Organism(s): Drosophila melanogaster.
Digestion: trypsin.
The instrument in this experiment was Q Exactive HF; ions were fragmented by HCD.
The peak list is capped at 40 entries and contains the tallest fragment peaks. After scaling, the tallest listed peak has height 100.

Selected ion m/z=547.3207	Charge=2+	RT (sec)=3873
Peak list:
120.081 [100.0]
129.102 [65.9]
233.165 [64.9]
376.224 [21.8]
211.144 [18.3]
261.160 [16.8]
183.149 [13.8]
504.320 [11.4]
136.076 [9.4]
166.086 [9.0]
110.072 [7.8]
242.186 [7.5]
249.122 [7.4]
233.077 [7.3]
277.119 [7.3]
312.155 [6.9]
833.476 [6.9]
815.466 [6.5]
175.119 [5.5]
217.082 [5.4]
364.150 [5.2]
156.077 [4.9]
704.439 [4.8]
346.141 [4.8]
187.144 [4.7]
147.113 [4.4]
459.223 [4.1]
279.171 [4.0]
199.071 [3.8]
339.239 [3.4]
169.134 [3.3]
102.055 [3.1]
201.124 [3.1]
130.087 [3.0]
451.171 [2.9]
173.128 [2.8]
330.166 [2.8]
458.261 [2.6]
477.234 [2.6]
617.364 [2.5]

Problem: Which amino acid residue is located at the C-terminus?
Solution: F = phenylalanine.

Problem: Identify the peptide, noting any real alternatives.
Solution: LFESIKPLF (99%)

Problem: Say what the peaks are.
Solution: {"y1": 166.086, "y2": 279.171, "y3": 376.224, "y4": 504.320, "y6": 704.439, "y7": 833.476, "b2": 261.160, "b4": 477.234, "b7": 815.466, "b4-H2O": 459.223, "a2": 233.165, "internal-SI-CO": 173.128, "internal-PL-CO": 183.149, "internal-ES-H2O": 199.071, "internal-SI": 201.124, "internal-PL": 211.144, "internal-ES": 217.082, "internal-IK": 242.186, "internal-FE-CO": 249.122, "internal-FE": 277.119, "internal-ESI-H2O": 312.155, "internal-ESI": 330.166, "internal-IKP": 339.239, "internal-FES-H2O": 346.141, "internal-FES": 364.150, "internal-ESIK": 458.261, "immonium E": 102.055, "immonium F": 120.081}

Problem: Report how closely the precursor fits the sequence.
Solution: Error in ppm: +4.5 (calculated m/z 547.3182).

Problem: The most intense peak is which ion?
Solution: Ion: immonium F. m/z: 120.081. Corresponds to the immonium ion of phenylalanine.